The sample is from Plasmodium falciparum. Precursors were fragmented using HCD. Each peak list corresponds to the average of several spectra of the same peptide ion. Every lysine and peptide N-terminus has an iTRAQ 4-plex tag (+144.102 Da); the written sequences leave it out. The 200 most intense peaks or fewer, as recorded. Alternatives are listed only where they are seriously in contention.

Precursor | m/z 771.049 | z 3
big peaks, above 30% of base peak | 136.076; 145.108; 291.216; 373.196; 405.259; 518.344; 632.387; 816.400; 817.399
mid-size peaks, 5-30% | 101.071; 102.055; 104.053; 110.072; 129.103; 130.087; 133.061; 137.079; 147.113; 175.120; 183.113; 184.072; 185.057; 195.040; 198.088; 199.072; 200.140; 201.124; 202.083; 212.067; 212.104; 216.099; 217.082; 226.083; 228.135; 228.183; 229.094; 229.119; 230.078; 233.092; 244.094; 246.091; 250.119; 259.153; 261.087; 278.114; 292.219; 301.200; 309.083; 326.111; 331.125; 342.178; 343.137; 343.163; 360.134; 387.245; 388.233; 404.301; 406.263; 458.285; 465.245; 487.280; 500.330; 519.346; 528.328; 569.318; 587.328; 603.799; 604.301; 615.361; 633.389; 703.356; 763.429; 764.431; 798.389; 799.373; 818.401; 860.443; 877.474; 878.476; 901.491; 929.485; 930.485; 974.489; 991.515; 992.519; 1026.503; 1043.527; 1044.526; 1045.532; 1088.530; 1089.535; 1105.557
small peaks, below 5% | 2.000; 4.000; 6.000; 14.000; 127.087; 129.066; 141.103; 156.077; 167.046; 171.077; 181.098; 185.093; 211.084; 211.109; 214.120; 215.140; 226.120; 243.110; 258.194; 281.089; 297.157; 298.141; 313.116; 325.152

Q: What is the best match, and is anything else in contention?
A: NNITDNLNYNNNMNINK - almost certain, 99%

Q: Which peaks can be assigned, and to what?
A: [(291.216, "y1"), (405.259, "y2"), (518.344, "y3"), (632.387, "y4"), (763.429, "y5"), (877.474, "y6"), (991.515, "y7"), (1105.557, "y8"), (259.153, "b1"), (373.196, "b2"), (587.328, "b4"), (816.400, "b6"), (929.485, "b7"), (1043.527, "b8"), (387.245, "y2-H2O"), (388.233, "y2-NH3"), (500.330, "y3-H2O"), (615.361, "y4-NH3"), (860.443, "y6-NH3"), (974.489, "y7-NH3"), (1088.530, "y8-NH3"), (569.318, "b4-H2O"), (798.389, "b6-H2O"), (799.373, "b6-NH3"), (1026.503, "b8-NH3"), (458.285, "a3"), (901.491, "a7"), (199.072, "internal TD-H2O"), (200.140, "internal NI-CO"), (202.083, "internal DN-CO"), (215.140, "internal IT"), (217.082, "internal TD"), (228.135, "internal NI"), (229.094, "internal NN"), (230.078, "internal DN"), (246.091, "internal NM"), (250.119, "internal NY-CO"), (278.114, "internal NY"), (313.116, "internal TDN-H2O"), (331.125, "internal TDN"), (342.178, "internal NLN"), (343.137, "internal NNN"), (343.163, "internal DNL"), (360.134, "internal NNM"), (104.053, "imm(M)"), (136.076, "imm(Y)"), (145.108, "whole tag"), (137.079, "imm(Y) isotope"), (292.219, "y1 isotope"), (406.263, "y2 isotope"), (519.346, "y3 isotope"), (633.389, "y4 isotope"), (764.431, "y5 isotope"), (817.399, "b6 isotope"), (818.401, "b6 2nd isotope"), (878.476, "y6 isotope"), (930.485, "b7 isotope"), (992.519, "y7 isotope"), (1044.526, "b8 isotope"), (1045.532, "b8 2nd isotope"), (1089.535, "y8-NH3 isotope")]